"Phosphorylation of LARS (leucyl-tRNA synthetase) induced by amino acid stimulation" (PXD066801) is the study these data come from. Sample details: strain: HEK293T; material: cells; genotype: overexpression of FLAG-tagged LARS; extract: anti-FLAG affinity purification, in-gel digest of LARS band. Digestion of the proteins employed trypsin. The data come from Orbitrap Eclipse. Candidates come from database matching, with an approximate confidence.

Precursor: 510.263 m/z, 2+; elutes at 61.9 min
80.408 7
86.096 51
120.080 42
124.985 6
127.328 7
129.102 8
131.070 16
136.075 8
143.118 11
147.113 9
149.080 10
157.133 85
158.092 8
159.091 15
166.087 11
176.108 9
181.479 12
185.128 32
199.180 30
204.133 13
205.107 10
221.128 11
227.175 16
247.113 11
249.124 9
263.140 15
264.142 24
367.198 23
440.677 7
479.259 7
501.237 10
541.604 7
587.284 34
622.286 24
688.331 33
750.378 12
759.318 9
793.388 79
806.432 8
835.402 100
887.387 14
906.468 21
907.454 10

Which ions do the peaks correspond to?
y1 +K	147.113
y2 +G	204.133
y3 +Y	367.198
y5 +GY	587.284
y6 +T	688.331
y7 +F	835.402
b2 +AI	185.128
y1-H2O	129.102
a2	157.133
internal FT-CO	221.128
internal FT	249.124
immonium L/I	86.096
immonium F	120.080
immonium Y	136.075

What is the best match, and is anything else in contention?
AIFTGYYGK - confident

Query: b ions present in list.
b2.

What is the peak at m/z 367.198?
The identity of the m/z 367.198 peak is y3: the last 3 residues (YGK), charge 1+.